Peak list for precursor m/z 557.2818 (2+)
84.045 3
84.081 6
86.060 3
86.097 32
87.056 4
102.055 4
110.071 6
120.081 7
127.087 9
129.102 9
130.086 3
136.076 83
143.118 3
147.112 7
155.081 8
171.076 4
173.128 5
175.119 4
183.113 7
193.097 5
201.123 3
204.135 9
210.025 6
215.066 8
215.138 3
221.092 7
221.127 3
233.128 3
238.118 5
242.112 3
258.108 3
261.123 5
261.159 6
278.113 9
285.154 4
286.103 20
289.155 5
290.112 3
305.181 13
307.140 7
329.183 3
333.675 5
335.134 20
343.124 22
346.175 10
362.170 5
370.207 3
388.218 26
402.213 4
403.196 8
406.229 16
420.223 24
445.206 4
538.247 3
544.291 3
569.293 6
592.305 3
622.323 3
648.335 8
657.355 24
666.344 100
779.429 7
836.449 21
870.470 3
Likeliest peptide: GGYGLPYTTGK, probability 99%
Modified residues: none
Formula: C51H76N12O16
Precursor error: -1.1 ppm
Intensity explained: 62%
Source protein: Elastin (ELN, P15502)
Protein positions: 215-225
Neutral mass: 1112.549 Da
Ion assignments: imm(K-NH3) 84.081; imm(L/I) 86.097; a2 87.056; y1-H2O 129.102; y1-NH3 130.086; imm(Y) 136.076; y1 147.112; internal GY-CO 193.097; y2 204.135; internal GY 221.092; internal PY-CO 233.128; internal PY 261.123; b3 278.113; y3 305.181; a4 307.140; y6²⁺ 333.675; b4 335.134; internal PYT 362.170; y4-H2O 388.218; y4 406.229; y5 569.293; y6-H2O 648.335; y6 666.344; y7 779.429; y8 836.449

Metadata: Source organism: Homo sapiens. Recorded for this sample: material: lung tissue; clinical group: lung adenocarcinoma tumor; method: nanoLC-MS/MS, Q Exactive Plus, data-dependent, label-free. Ions fragmented via HCD.